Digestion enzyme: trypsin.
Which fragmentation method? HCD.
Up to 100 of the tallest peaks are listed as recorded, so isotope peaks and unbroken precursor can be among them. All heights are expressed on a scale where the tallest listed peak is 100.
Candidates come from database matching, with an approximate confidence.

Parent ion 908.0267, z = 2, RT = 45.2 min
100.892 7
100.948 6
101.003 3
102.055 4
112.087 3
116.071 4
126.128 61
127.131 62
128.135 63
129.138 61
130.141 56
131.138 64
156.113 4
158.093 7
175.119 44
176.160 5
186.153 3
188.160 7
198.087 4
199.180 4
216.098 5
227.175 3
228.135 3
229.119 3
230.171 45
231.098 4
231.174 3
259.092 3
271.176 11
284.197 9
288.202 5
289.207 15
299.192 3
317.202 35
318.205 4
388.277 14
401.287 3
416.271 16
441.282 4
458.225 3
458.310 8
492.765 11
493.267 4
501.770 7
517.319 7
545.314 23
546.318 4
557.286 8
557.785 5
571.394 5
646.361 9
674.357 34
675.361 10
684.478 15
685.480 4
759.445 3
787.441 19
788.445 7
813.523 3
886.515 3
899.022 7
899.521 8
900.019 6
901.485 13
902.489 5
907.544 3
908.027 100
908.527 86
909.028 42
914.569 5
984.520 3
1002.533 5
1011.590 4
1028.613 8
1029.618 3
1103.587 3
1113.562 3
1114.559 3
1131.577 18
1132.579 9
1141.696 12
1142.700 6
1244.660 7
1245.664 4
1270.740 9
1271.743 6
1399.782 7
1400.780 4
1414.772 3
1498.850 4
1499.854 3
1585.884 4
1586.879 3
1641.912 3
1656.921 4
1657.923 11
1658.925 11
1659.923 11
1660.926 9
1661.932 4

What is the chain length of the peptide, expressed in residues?
Its length is 14 residues.

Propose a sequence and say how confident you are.
[TMT6plex]-SVEELNTELLGLLR (99%)

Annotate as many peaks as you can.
{"175.119": "y1", "288.202": "y2", "401.287": "y3", "458.310": "y4", "571.394": "y5", "684.478": "y6", "813.523": "y7", "914.569": "y8", "1028.613": "y9", "1141.696": "y10", "1270.740": "y11", "1399.782": "y12", "1498.850": "y13", "317.202": "b1", "416.271": "b2", "545.314": "b3", "674.357": "b4", "787.441": "b5", "901.485": "b6", "1002.533": "b7", "1131.577": "b8", "1244.660": "b9", "1414.772": "b11", "158.093": "y1-17", "271.176": "y2-17", "441.282": "y4-17", "1011.590": "y9-17", "984.520": "b7-18", "1113.562": "b8-18", "289.207": "a1", "388.277": "a2", "517.319": "a3", "646.361": "a4", "759.445": "a5", "1103.587": "a8", "899.022": "precursor-18^2", "908.027": "precursor^2", "198.087": "NT-18 internal", "199.180": "LL-28 internal", "216.098": "NT internal", "227.175": "LL internal", "228.135": "LN internal", "229.119": "VE internal", "231.098": "TE internal", "259.092": "EE internal", "284.197": "LLG internal", "458.225": "ELNT internal", "102.055": "imm E", "112.087": "imm R-17", "230.171": "tag ion", "126.128": "tag reporter", "127.131": "tag reporter", "128.135": "tag reporter", "129.138": "tag reporter", "130.141": "tag reporter", "131.138": "tag reporter", "231.174": "tag ion+i", "318.205": "b1+i", "546.318": "b3+i", "675.361": "b4+i", "685.480": "y6+i", "788.445": "b5+i", "899.521": "precursor-18^2+i", "900.019": "precursor-18^2+2i", "902.489": "b6+i", "908.527": "precursor^2+i", "909.028": "precursor^2+2i", "1029.618": "y9+i", "1114.559": "b8-18+i", "1132.579": "b8+i", "1142.700": "y10+i", "1245.664": "b9+i", "1271.743": "y11+i", "1400.780": "y12+i", "1499.854": "y13+i"}

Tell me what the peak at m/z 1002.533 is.
The ion observed at m/z 1002.533 is b7. It represents the first 7 residues (SVEELNT), charge 1+.